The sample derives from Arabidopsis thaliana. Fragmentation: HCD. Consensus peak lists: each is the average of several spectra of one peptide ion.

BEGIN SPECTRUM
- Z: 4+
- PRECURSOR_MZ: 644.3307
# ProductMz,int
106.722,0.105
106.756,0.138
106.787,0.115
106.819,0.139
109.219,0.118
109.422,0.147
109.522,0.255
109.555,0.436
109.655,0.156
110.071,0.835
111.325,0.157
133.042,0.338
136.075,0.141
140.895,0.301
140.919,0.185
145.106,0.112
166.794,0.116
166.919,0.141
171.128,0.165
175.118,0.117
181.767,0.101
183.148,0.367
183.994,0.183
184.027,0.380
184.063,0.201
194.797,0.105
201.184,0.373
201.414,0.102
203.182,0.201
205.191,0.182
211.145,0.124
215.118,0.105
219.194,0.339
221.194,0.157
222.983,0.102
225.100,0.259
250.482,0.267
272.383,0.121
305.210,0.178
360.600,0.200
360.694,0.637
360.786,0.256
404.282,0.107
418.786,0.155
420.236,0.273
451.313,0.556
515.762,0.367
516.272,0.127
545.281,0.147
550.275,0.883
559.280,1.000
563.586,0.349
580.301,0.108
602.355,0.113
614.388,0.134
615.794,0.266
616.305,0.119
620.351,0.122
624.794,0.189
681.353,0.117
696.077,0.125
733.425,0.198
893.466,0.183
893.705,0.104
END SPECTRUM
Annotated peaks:
mz,ion
451.31,y_1 +K[iTRAQ8plex]
420.24,b_1 +[iTRAQ8plex]-D
620.35,b_3 +LS
733.43,b_4 +L
893.47,b_5 +C[Carbamidomethyl]
515.76,b_6(2+) +H
559.28,b_7(2+) +S
624.79,b_8(2+) +M
550.28,b_7-18(2+)
615.79,b_8-18(2+)
110.07,immonium H
133.04,immonium C(cam)
305.21,whole tag
516.27,b_6(2+)+i
616.31,b_8-18(2+)+i
Best candidate: [iTRAQ8plex]-DLSLC[Carbamidomethyl]HSMIPLGSC[Carbamidomethyl]TM[Oxidation]K[iTRAQ8plex]
Assignment confidence: 95%
Modified residues: an iTRAQ 8-plex tag on the N-terminus, carbamidomethylation on C5, carbamidomethylation on C14, oxidation on M16 and an iTRAQ 8-plex tag on K17 | Bonds covered: 8 of 16 | Order not fixed by the main ion series: L2-S3, I9-M16